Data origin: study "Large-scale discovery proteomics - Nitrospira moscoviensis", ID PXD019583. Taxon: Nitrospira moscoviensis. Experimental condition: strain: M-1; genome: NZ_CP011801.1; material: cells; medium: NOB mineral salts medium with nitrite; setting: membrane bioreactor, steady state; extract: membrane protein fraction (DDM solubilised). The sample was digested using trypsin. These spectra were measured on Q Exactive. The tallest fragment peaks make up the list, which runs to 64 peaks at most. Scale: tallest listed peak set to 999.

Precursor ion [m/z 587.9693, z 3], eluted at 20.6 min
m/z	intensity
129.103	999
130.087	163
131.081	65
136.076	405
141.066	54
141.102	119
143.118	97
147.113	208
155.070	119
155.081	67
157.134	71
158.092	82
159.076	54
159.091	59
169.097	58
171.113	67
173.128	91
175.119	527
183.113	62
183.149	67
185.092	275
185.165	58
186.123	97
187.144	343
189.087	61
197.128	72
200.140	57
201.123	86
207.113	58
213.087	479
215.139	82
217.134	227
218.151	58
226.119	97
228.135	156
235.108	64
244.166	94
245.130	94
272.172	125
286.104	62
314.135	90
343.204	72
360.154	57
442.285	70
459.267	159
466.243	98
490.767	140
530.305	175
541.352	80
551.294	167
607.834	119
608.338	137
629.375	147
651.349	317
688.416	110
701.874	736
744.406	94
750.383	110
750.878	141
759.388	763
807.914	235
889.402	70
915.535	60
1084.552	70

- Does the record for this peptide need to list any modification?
  No modifications to list.

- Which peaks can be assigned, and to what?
  y1+ 175.12; y5+ 459.27; y6+ 530.31; y7+ 629.38; y8+ 744.41; y11++ 551.29; y12++ 607.83; y13++ 651.35; y14++ 701.87; y15++ 759.39; y16++ 807.91; b2+ 245.13; b3+ 360.15; y1-NH3+ 158.09; y11-NH3+ 1084.55; y15-H2O++ 750.38; y15-NH3++ 750.88; a2+ 217.13; internal-VA-CO 143.12; internal-VA 171.11; internal-SL-CO 173.13; internal-SL-H2O 183.11; internal-PD-CO 185.09; internal-TS 189.09; internal-SL 201.12; internal-PD 213.09; internal-VAG 228.14; internal-PDT 314.14; y12++ iso1 608.34

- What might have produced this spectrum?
  FPDTSLSNRDVAGGGLR
Chance of being right: 0.99

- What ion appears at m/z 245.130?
  The annotation at m/z 245.130 is b2+, which stands for the first 2 residues (FP), charge 1+.

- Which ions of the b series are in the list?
  b2 and b3.

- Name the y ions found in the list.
  y1, y5, y6, y7, y8, y11, y12, y13, y14, y15 and y16.

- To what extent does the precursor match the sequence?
  Calc. m/z 587.9675, error +3.1 ppm.